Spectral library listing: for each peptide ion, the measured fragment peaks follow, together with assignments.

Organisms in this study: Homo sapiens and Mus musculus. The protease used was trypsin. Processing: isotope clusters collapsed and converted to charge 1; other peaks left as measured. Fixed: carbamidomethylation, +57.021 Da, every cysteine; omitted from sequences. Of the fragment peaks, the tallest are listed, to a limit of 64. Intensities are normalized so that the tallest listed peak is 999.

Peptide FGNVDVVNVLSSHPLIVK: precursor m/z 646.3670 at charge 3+
(101.071,76)
(102.055,101)
(104.053,143)
(110.072,91) imm H
(120.081,852) imm F
(123.080,93)
(129.102,387) y1-H2O
(136.075,255)
(147.112,134) y1
(157.133,87)
(173.128,91)
(175.119,86)
(185.129,70)
(185.165,74)
(186.123,120)
(187.107,93)
(199.180,100)
(200.139,76)
(201.123,99)
(205.096,107) b2
(214.118,76)
(215.103,73)
(215.138,95)
(227.103,77)
(314.173,79)
(319.139,216) b3
(323.146,89)
(325.164,109)
(333.130,211)
(337.159,130)
(343.172,110)
(349.161,71)
(390.214,79)
(428.212,81) int(NVDV)
(537.315,66)
(569.399,87) y5
(588.298,70)
(598.296,118)
(606.333,70)
(637.330,158)
(653.403,74) y12++
(711.378,84)
(736.393,146)
(858.464,63)
(880.528,136) y8
(881.513,77)
(908.504,64)
(993.611,231) y9
(1109.610,112)
(1206.732,65) y11
(1288.642,999)
(1291.654,228)
(1306.776,92)
(1335.699,289)
(1519.878,303) y14
(1578.823,106) b15
(1605.829,210)
(1618.933,74) y15
(1709.911,64)
(1728.885,81)
(1789.988,73) y17
(1816.972,74)
(1939.019,139)
(2391.232,93)
Confidence: very strong, 99%